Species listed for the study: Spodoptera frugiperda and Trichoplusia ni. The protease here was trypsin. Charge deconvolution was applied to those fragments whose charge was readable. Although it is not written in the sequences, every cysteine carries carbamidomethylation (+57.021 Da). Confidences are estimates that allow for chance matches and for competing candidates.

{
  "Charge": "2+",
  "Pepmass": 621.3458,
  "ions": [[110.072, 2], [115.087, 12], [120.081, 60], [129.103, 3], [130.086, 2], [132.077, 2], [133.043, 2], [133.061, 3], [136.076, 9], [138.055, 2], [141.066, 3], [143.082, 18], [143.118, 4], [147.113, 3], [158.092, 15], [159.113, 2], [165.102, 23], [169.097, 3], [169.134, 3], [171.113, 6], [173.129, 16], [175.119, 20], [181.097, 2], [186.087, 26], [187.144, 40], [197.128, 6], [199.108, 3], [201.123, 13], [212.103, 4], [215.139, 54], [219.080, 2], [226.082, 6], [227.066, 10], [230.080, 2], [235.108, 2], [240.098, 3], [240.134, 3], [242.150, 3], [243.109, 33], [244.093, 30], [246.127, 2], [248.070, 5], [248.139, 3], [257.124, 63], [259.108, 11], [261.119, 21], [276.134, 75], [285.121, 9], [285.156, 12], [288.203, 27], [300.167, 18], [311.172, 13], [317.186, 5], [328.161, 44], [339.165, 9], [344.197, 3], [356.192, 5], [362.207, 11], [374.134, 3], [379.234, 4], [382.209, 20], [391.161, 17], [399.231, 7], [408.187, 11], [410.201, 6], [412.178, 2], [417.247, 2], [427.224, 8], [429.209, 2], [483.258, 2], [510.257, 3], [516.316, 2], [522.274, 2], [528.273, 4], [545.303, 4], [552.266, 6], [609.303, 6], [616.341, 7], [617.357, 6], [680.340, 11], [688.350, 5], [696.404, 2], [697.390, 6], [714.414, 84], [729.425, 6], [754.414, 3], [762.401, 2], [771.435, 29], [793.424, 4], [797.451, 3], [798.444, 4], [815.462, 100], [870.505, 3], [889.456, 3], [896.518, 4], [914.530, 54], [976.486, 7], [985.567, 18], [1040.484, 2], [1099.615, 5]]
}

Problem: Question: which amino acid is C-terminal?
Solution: Arginine, written R.

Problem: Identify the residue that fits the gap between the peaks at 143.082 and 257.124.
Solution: With a residue mass of 114.043, asparagine (N) matches the gap of 114.042.

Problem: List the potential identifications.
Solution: AANAVTPTVELR, confident

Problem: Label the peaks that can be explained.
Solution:
a2: 115.087
b2: 143.082
internal AV-CO: 143.118
y1-NH3: 158.092
internal AV: 171.113
internal VT-CO: 173.129
y1: 175.119
internal TP-H2O: 181.097
internal AN: 186.087
internal TP: 199.108
internal VT: 201.123
b3-NH3: 240.098
b3: 257.124
internal NAV: 285.156
y2: 288.203
a4: 300.167
b4: 328.161
internal ANAV: 356.192
y3-H2O: 399.231
b5-NH3: 410.201
y3: 417.247
y4: 516.316
b6: 528.273
y5: 617.357
y6-H2O: 696.404
y6-NH3: 697.390
y6: 714.414
y7-H2O: 797.451
y7: 815.462
y8-H2O: 896.518
y8: 914.530
y9: 985.567
y10: 1099.615

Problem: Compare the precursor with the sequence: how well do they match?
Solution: The deviation from the calculated m/z of 621.3461 is -0.4 ppm.

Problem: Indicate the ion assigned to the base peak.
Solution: m/z 815.462: y7, the last 7 residues (TPTVELR), charge 1+.

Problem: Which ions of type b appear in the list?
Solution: b2, b3, b4 and b6.